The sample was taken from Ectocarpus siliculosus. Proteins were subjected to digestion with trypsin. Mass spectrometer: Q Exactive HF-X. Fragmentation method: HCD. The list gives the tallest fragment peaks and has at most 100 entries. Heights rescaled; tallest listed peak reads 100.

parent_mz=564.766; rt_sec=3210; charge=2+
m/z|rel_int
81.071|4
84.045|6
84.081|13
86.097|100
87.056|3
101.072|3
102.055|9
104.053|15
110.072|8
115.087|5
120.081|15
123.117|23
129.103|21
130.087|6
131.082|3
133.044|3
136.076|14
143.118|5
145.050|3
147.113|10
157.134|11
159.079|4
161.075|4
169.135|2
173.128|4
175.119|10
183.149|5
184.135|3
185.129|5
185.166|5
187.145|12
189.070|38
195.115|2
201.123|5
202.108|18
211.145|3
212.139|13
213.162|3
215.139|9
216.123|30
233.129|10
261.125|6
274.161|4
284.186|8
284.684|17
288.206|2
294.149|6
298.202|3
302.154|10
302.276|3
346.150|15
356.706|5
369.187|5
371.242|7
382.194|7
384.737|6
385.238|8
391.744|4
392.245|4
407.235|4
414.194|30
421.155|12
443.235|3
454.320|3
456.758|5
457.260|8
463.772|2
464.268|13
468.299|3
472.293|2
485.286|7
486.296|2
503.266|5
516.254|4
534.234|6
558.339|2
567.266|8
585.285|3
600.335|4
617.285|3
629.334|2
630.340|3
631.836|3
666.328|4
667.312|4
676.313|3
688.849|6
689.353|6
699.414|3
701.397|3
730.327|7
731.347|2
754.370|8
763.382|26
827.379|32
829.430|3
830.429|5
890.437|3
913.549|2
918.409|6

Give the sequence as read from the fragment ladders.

The precursor ion at m/z 564.766 carries charge 2+, so its neutral mass is 1127.517 Da.

y series, read from the C-terminus, starting from water plus a proton (19.018):
y1 147.113: +128.095 = K
y2 294.149: +147.036 = M(+15.99)
y3 407.235: +113.086 = L/I
y4 567.266: +160.031 = C(+57.02)
y5 730.327: +163.061 = Y
y6 827.379: +97.052 = P
What remains between the final y ion and the whole peptide (MH+)? 301.15 = residues not identified by this step

Take a proton (1.007) as the start and read the b series from the N-terminus:
b2 189.070: +188.063 = a gap consistent with G + M, or S + T
b3 302.154: +113.084 = L/I

From these steps alone: (188.063 Da)LPYC[Carbamidomethyl]LM[Oxidation]K. Leu and Ile weigh the same, so both are written L.

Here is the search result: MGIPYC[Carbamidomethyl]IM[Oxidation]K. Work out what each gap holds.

MG weighs 188.062, for the gap of 188.063.
The whole peptide comes to 1127.518 Da, against 1127.517 measured.

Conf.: very strong
Annotation:
| m/z | ion |
|---|---|
| 86.10 | immonium L/I |
| 189.07 | b2 |
| 827.38 | y6 |
| 414.19 | y6(2+) |
| 763.38 | y6-CH4SO |
| 129.10 | y1-H2O |
| 104.05 | immonium M |
| 136.08 | immonium Y |
| 84.08 | immonium K-NH3 |
| 421.16 | int PYC[Carbamidomethyl] |
| 147.11 | y1 |
| 302.15 | b3 |
| 567.27 | y4 |
| 382.19 | y6-CH4SO(2+) |
| 730.33 | y5 |
| 130.09 | y1-NH3 |
| 294.15 | y2 |
| 503.27 | y4-CH4SO |
| 666.33 | y5-CH4SO |
| 274.16 | a3 |
| 407.24 | y3 |
| 161.08 | a2 |
| 133.04 | immonium C(cam) |